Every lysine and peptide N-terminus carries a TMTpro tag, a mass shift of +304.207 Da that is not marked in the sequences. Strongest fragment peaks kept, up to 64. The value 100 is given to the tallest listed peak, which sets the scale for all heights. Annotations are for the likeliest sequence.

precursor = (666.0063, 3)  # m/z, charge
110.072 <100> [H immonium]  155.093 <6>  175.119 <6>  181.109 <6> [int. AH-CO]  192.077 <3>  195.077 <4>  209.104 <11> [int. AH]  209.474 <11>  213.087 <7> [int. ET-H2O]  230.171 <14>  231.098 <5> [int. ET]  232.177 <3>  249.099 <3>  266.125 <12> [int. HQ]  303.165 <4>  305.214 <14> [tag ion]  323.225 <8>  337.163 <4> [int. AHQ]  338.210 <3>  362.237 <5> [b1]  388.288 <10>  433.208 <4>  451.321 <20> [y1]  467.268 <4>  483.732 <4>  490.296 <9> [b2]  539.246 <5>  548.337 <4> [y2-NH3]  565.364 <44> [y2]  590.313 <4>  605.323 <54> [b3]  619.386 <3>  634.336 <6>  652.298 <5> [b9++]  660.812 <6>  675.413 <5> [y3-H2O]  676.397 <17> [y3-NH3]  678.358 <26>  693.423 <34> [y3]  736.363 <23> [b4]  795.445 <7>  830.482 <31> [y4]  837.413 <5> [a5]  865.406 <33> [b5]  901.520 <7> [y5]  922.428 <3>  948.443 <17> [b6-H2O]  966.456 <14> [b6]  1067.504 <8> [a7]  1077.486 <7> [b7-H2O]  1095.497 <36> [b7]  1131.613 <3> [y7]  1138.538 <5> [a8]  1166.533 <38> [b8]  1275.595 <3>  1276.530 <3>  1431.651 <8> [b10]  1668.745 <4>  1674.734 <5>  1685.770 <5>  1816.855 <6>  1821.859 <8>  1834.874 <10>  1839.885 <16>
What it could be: {"GQDMETEAHQNK": "99%"}
Bond coverage: 11 of 11
From protein: Transmembrane emp24 domain-containing protein 2 (TMED2, Q15363)
Organism: Homo sapiens
Precursor neutral mass: 1994.997 Da
Residues whose order the peaks leave open: none

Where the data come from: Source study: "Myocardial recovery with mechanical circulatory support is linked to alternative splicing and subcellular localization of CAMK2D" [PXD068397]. Sample from Homo sapiens. Heart tissue reduced/alkylated (TCEP, chloroacetamide), SP3 Lys-C/trypsin digestion, TiO2 then Fe-NTA phosphopeptide enrichment, TMTpro labelling, high-pH reversed-phase fractionation into 12 fractions, nanoLC C18 on Q Exactive HF-X, DDA top15 HCD. Protease for the digest: trypsin. These spectra were measured on Q Exactive HF-X. Fragments with a clear isotope pattern were recalculated as singly charged ions.